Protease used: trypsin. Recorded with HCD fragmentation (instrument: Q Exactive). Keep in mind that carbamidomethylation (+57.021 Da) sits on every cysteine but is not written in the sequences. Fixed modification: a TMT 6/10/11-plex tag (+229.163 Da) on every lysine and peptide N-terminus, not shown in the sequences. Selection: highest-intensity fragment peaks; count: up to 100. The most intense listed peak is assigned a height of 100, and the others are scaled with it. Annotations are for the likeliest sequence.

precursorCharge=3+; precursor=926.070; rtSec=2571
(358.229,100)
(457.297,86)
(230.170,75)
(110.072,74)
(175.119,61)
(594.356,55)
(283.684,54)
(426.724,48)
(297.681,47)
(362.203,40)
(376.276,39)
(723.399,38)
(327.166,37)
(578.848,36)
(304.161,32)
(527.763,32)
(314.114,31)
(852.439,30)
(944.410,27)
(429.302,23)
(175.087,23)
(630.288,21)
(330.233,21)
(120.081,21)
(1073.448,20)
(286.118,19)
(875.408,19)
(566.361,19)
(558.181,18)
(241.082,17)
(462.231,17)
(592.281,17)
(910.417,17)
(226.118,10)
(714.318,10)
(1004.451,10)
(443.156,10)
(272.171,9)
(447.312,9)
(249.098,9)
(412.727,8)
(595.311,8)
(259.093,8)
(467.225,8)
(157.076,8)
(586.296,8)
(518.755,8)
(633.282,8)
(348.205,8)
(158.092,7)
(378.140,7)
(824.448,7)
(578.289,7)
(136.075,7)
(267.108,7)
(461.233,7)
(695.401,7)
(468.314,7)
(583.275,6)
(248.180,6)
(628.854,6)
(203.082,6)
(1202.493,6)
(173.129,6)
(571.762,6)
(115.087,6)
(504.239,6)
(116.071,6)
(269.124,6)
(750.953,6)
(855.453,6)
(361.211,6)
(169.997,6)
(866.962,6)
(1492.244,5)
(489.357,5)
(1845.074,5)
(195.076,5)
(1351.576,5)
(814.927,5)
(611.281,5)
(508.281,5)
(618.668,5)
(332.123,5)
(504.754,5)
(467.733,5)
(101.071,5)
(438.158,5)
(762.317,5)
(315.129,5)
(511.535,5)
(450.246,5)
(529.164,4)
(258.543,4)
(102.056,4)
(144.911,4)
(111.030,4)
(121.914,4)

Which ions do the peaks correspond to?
[(175.119, "y1 +R"), (304.161, "y2 +E"), (467.225, "y3 +Y"), (630.288, "y4 +Y"), (944.410, "y7 +GQE"), (1073.448, "y8 +E"), (1202.493, "y9 +E"), (358.229, "b1 +Q"), (457.297, "b2 +V"), (594.356, "b3 +H"), (297.681, "b3²⁺"), (723.399, "b4 +E"), (362.203, "b4²⁺"), (852.439, "b5 +E"), (426.724, "b5²⁺"), (527.763, "b6²⁺ +W[+15.9949]"), (592.281, "b7²⁺ +E"), (714.318, "b9²⁺ +ED"), (158.092, "y1-NH3"), (518.755, "b6-H2O²⁺"), (583.275, "b7-H2O²⁺"), (330.233, "a1"), (429.302, "a2"), (566.361, "a3"), (695.401, "a4"), (824.448, "a5"), (241.082, "int(EE-H2O)"), (249.098, "int(HE-H2O)"), (259.093, "int(EE)"), (267.108, "int(HE)"), (314.114, "int(EW[+15.9949]-H2O)"), (315.129, "int(EGQ)"), (332.123, "int(EW[+15.9949])"), (101.071, "imm Q"), (102.056, "imm E"), (110.072, "imm H"), (120.081, "imm F"), (136.075, "imm Y"), (230.170, "intact tag")]

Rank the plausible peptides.
* QVHEEW[+15.9949]EEDFEEGQEYYER: very likely, 90%

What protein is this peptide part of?
Titin (Ttn, A2ASS6), residues 9998 to 10016.

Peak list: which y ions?
y1, y2, y3, y4, y7, y8 and y9.

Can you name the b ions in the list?
b1, b2, b3, b4, b5, b6, b7 and b9.